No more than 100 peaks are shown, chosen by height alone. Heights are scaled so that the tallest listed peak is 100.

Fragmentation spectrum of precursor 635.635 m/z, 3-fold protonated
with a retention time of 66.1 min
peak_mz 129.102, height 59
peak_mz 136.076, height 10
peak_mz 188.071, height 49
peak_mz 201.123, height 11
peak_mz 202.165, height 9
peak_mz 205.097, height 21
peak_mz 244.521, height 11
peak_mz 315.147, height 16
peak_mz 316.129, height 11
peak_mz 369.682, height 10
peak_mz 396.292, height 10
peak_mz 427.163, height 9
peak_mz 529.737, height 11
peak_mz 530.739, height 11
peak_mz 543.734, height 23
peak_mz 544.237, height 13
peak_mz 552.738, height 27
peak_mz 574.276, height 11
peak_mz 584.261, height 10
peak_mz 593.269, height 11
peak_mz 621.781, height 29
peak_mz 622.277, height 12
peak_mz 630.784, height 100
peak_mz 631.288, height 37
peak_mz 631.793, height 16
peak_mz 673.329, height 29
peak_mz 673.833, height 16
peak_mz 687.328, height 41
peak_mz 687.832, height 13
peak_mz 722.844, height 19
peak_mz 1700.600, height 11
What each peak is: 205.097 -> y(1) +W, 552.738 -> b(9)++, 630.784 -> b(11)++ +VG, 687.328 -> b(12)++ +L, 722.844 -> b(13)++ +A, 315.147 -> y(2)-H2O, 316.129 -> y(2)-NH3, 543.734 -> b(9)-H2O++, 593.269 -> b(10)-H2O++, 621.781 -> b(11)-H2O++, 201.123 -> int TV, 136.076 -> Imm-Y, 544.237 -> b(9)-H2O++ iso1, 622.277 -> b(11)-H2O++ iso1, 631.288 -> b(11)++ iso1, 631.793 -> b(11)++ iso2, 687.832 -> b(12)++ iso1
Assignment: DNRYTEHSTVGLAQQW, 0.90
Modified residues: none; Formula: C82H121N25O28; Theoretical neutral mass: 1903.8813 Da; Matched intensity: 61%; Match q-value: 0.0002; Protein match: Spectrin alpha chain isoform X1 (LOC113494614, A0A7E5VKL6); Precursor neutral mass: 1903.883 Da; Order not fixed by the main ion series: D1-T9, V10-G11

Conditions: Biological source: Trichoplusia ni. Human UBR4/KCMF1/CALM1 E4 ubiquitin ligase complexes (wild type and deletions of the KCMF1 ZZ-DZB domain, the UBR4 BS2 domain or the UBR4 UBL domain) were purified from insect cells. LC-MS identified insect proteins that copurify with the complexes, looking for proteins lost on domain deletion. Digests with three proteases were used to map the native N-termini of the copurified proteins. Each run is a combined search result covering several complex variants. The sample: strain: High Five cells; material: purified recombinant human UBR4/KCMF1/CALM1 complex with copurified insect proteins; extract: HisTrap affinity and size-exclusion purification. Proteolytic enzyme: Asp-N. Acquired on Orbitrap Exploris 480 with HCD.